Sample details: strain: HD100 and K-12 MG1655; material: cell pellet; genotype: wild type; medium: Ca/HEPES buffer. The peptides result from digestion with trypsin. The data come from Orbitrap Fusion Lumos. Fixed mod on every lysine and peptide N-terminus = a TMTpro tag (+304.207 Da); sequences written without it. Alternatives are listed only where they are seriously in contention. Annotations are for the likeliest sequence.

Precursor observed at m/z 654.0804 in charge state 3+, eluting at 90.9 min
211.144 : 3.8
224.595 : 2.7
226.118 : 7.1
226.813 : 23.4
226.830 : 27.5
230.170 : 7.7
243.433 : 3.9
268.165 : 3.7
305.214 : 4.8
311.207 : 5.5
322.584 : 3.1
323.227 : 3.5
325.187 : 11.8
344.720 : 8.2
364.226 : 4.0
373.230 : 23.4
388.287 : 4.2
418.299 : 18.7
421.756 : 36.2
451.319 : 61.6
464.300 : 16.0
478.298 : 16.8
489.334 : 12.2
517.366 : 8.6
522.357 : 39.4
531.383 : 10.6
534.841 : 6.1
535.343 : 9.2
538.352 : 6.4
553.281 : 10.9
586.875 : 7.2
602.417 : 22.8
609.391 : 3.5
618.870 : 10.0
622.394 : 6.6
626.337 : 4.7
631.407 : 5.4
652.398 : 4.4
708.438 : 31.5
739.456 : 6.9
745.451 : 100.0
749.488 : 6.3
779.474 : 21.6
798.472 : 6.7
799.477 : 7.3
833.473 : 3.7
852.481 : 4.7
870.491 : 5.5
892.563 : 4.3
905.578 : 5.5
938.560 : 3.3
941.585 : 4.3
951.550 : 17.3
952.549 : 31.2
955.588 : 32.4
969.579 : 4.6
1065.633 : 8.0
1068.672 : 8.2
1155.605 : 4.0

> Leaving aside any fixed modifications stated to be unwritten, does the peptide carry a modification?
None.

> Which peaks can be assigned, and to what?
745.45 -> b5, 451.32 -> y1, 522.36 -> y2, 955.59 -> b7, 708.44 -> y3, 779.47 -> y4, 418.30 -> b1, 325.19 -> internal GGPL, 517.37 -> b2, 1068.67 -> b8, 631.41 -> b3, 305.21 -> intact tag, 892.56 -> y5, 211.14 -> internal PL, 268.17 -> internal GPL, 938.56 -> b7-NH3

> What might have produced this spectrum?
{"IVNGGPLLLAWAK": "firm, 99%"}